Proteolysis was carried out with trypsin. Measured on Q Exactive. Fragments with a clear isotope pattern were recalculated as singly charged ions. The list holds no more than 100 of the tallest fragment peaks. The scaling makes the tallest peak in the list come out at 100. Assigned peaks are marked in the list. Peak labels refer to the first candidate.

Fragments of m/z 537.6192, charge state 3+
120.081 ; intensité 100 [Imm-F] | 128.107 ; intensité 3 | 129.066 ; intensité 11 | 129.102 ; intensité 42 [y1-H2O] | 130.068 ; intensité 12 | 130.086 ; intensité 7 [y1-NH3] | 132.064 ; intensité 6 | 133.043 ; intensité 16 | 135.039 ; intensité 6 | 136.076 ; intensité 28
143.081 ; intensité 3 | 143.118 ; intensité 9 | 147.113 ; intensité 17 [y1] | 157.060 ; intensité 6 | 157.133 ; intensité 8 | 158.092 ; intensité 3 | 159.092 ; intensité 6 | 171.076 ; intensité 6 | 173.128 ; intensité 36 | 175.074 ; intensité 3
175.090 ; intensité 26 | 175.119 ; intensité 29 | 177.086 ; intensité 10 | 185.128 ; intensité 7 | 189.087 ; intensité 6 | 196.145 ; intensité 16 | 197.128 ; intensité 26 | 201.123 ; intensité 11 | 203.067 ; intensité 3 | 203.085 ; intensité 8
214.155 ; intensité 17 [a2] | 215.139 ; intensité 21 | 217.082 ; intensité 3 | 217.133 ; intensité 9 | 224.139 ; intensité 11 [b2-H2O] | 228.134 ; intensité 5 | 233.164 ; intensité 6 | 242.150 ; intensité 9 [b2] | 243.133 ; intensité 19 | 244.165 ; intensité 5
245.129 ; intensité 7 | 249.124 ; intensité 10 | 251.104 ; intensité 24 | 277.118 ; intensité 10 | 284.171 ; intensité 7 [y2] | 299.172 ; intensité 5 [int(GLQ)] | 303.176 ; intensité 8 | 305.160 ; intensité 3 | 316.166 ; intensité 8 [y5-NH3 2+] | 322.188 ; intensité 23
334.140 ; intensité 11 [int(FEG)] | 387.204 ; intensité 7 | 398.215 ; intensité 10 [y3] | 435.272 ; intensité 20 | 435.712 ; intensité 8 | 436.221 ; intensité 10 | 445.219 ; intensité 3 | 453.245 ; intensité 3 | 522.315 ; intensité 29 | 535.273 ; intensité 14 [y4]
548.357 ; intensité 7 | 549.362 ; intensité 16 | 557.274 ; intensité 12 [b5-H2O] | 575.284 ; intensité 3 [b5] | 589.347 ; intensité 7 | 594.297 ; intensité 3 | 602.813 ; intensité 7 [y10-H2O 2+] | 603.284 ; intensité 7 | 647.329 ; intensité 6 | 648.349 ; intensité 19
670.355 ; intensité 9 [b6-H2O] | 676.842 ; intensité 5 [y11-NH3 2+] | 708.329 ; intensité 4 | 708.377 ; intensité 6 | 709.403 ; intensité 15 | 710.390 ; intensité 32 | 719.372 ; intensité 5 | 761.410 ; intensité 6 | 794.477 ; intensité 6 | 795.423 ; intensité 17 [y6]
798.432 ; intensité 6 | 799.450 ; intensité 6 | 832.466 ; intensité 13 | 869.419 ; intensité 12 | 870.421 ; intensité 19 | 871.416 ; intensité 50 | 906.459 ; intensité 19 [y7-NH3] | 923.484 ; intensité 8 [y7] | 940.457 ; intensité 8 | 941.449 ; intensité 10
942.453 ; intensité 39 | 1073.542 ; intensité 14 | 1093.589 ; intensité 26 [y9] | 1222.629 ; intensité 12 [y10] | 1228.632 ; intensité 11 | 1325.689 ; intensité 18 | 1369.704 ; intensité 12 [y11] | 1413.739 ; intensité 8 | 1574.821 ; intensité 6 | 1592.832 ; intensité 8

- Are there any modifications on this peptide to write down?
  The answer is no.

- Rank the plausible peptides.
  QLFEGLQFLHNHK
Assignment confidence: very strong

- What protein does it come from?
  Protein kinase domain-containing protein (NEMVEDRAFT_v1g82599, A7RIM4), residues 126 to 138.